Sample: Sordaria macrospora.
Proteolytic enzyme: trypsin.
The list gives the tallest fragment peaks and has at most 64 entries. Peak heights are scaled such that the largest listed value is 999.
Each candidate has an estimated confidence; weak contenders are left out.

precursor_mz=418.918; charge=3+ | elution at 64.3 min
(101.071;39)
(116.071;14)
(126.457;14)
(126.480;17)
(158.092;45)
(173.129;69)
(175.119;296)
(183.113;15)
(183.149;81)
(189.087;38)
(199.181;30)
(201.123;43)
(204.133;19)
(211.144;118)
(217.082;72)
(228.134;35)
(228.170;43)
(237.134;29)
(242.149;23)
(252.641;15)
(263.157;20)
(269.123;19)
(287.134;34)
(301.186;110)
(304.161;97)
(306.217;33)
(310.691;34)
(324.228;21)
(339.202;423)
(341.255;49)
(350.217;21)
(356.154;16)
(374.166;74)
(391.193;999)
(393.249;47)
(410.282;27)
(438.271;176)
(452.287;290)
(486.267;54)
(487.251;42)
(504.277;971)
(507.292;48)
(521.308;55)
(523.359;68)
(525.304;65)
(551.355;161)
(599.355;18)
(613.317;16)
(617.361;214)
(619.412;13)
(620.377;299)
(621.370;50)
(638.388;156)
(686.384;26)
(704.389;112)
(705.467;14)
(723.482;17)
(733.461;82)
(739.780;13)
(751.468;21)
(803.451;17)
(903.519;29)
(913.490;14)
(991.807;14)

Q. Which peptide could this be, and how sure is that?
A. LPLQVSILSER
Certainty: confident, 99%

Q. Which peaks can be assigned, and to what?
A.
- 391.193: y3
- 504.277: y4
- 339.202: internal PLQ
- 620.377: b6-H2O
- 175.119: y1
- 452.287: b4
- 617.361: y5
- 438.271: internal PLQV
- 551.355: b5
- 638.388: b6
- 211.144: b2
- 704.389: y6
- 304.161: y2
- 733.461: b7-H2O
- 183.149: a2
- 374.166: y3-NH3
- 217.082: internal SE
- 173.129: internal SI-CO
- 523.359: a5
- 525.304: internal PLQVS
- 486.267: y4-H2O
- 158.092: y1-NH3
- 201.123: internal SI
- 487.251: y4-NH3
- 101.071: imm Q
- 189.087: internal SE-CO
- 228.134: internal QV
- 287.134: y2-NH3
- 306.217: b3-H2O
- 686.384: y6-H2O
- 242.149: internal LQ
- 324.228: b3
- 751.468: b7
- 599.355: y5-H2O
- 183.113: internal SI-H2O
- 252.641: y4^2+

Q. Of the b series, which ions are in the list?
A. b2, b3, b4, b5, b6 and b7.